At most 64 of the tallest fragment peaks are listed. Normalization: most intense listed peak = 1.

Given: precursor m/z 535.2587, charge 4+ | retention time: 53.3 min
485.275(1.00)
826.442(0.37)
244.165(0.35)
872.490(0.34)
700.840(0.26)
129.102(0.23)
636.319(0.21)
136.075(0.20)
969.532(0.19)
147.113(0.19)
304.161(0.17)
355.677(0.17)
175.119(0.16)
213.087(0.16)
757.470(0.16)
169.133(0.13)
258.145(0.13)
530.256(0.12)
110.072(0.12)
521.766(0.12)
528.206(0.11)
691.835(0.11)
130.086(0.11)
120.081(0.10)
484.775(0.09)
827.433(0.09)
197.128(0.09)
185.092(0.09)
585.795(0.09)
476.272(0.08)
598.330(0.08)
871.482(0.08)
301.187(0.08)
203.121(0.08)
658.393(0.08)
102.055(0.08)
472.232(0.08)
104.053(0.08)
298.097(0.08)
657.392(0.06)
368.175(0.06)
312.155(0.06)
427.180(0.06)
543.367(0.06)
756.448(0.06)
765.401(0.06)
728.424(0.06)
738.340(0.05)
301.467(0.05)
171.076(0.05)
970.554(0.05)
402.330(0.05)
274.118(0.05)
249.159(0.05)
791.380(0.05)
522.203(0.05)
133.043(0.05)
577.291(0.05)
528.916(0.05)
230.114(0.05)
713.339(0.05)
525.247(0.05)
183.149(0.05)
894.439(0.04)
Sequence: MVHC(+57.02)PIETQVQREPEER (prob. 0.99)
Mods: carbamidomethylation on C4 | Calculated monoisotopic mass: 2137.0045 Da | Error: +0.6 ppm | Intensity explained: 26% | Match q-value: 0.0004 | Neutral mass: 2137.006 Da | Stretches of unproven order: M1-H3, P5-I6, Q11-E13, P14-E15
Marked peaks: 700.840 y11 2+; 636.319 y10 2+; 304.161 y2; 175.119 y1; 530.256 y4; 110.072 Imm-H; 521.766 y8 2+; 528.206 b4; 691.835 y11-H2O 2+; 585.795 y9 2+; 203.121 a2; 102.055 Imm-E; 472.232 y7 2+; 104.053 Imm-M; 368.175 b3; 738.340 b6; 133.043 Imm-C(cam); 713.339 prec 3+

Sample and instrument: The analysed material came from Sus scrofa domesticus. Cleaved with trypsin. These are HCD spectra acquired on Q Exactive HF.